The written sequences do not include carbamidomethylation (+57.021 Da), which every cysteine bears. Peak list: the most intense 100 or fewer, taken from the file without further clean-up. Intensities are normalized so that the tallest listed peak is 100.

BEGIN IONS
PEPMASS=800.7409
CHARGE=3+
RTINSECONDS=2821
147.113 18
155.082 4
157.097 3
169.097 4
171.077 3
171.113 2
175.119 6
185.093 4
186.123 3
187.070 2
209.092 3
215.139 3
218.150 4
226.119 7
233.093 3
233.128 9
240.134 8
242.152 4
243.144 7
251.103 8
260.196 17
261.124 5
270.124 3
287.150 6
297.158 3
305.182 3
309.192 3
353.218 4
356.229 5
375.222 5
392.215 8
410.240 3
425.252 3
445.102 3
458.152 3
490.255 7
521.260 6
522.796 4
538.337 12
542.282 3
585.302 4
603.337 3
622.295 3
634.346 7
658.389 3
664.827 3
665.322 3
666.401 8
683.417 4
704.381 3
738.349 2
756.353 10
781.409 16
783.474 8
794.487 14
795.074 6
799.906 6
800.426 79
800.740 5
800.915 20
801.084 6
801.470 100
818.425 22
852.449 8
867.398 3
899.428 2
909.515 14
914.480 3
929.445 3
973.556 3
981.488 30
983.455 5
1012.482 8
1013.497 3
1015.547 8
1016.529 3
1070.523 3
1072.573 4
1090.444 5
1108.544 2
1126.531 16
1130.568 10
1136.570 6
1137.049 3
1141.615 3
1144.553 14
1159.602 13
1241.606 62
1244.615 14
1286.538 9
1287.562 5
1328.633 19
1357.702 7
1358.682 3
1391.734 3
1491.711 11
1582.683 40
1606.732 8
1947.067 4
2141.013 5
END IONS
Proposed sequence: KGPAAIQKN[Deamidated]YSPYYNTIDDLK, very high
Modified residues: deamidation on N9
Calculated monoisotopic mass: 2399.2009 Da
Matched intensity: 45%
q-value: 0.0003
Species: Homo sapiens
Order not shown by the fragments: P3-A5
Interpreted peaks:
147.113 → y1
155.082 → GP internal
157.097 → SP-CO internal
169.097 → b2-NH3
185.093 → SP internal
186.123 → b2
215.139 → TI internal
226.119 → GPA internal
233.093 → YS-H2O internal
233.128 → PY-CO internal
240.134 → PAA internal
242.152 → IQ internal
251.103 → YS internal
260.196 → y2
261.124 → PY internal
297.158 → GPAA internal
353.218 → PAAI internal
375.222 → y3
425.252 → b5
490.255 → y4
538.337 → b6
603.337 → y5
664.827 → y11(2+)
666.401 → b7
704.381 → y6
794.487 → b8
795.074 → precursor-NH3(3+)
800.740 → precursor(3+)
818.425 → y7
899.428 → b16(2+)
909.515 → b9
981.488 → y8
1013.497 → b18(2+)
1072.573 → b10
1126.531 → y9-H2O
1136.570 → y20(2+)
1141.615 → b11-H2O
1144.553 → y9
1159.602 → b11
1241.606 → y10
1328.633 → y11
1491.711 → y12
1606.732 → y13
2141.013 → b19

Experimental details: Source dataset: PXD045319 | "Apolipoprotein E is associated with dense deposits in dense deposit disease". The biological source of the sample is Homo sapiens. Experimental condition: material: laser-microdissected glomeruli (FFPE kidney biopsy); clinical group: C3 glomerulonephritis. Protease for the digest: trypsin.